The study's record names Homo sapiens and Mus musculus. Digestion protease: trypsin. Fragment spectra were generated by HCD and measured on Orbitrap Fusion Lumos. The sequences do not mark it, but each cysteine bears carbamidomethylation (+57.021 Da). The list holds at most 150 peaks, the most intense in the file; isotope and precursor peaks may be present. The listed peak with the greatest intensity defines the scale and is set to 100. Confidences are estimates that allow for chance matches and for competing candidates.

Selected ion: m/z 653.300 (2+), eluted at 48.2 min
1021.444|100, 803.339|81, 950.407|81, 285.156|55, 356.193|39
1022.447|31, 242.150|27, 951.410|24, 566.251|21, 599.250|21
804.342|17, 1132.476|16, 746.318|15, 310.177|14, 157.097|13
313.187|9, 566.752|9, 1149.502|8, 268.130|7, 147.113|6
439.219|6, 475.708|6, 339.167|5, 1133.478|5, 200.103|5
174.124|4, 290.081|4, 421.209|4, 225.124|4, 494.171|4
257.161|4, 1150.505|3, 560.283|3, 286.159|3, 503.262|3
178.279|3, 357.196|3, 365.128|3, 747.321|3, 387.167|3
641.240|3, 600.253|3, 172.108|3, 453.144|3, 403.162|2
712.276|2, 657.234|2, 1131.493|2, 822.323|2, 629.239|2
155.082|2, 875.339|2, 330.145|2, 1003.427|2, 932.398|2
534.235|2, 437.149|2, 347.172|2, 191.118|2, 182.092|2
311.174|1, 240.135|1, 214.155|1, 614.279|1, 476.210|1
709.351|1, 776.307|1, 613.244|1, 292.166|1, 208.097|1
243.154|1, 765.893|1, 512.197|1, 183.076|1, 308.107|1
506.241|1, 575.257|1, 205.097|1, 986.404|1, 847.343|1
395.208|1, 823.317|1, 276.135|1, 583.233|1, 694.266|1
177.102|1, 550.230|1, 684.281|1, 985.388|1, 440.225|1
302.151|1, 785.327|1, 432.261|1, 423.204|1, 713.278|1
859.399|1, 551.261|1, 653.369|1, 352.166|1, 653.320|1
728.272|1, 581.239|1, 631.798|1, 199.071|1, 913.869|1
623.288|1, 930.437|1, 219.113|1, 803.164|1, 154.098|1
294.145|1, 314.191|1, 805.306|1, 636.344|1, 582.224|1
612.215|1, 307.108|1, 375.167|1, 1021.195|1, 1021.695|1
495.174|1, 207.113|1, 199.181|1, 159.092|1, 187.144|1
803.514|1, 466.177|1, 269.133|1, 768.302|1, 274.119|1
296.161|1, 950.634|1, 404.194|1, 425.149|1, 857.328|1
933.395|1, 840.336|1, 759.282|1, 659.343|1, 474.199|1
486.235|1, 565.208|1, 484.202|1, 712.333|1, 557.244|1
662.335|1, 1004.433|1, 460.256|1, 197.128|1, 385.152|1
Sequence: (+43.01)-LQAFGFCEYK [more likely than not]
Measured neutral mass: 1304.585 Da
Fragment assignments: 1021.444 is y8; 803.339 is y6; 950.407 is y7; 285.156 is b2; 356.193 is b3; 1022.447 is y8 13C; 951.410 is y7 13C; 566.251 is y9-H2O++; 599.250 is y4; 804.342 is y6 13C; 1132.476 is y9-NH3; 746.318 is y5; 310.177 is y2; 157.097 is b1; 566.752 is y9-H2O++ 13C; 1149.502 is y9; 268.130 is b2-NH3; 147.113 is y1; 439.219 is y3; 475.708 is y7++; 339.167 is b3-NH3; 1133.478 is y9-NH3 13C; 200.103 is int QA; 290.081 is int CE; 421.209 is y3-H2O; 494.171 is int GFCE; 257.161 is a2; 1150.505 is y9 13C; 560.283 is b5; 286.159 is b2 13C; 503.262 is b4; 357.196 is b3 13C; 365.128 is int GFC; 747.321 is y5 13C; 600.253 is y4 13C; 172.108 is int QA-CO; 453.144 is int CEY; 1131.493 is y9-H2O; 1003.427 is y8-H2O; 932.398 is y7-H2O; 437.149 is int FCE; 347.172 is int QAF; 191.118 is int AF-CO; 476.210 is y7++ 13C; 292.166 is y2-H2O; 512.197 is int FGFC; 308.107 is int FC; 575.257 is y9++; 205.097 is int FG; 276.135 is int AFG; 177.102 is int FG-CO; 440.225 is y3 13C; 785.327 is y6-H2O; 423.204 is int AFGF; 352.166 is int FGF; 581.239 is y4-H2O; 219.113 is int AF; 582.224 is y4-NH3; 495.174 is int GFCE 13C; 269.133 is b2-NH3 13C; 404.194 is int QAFG; 933.395 is y7-H2O 13C; 486.235 is b4-NH3; 1004.433 is y8-H2O 13C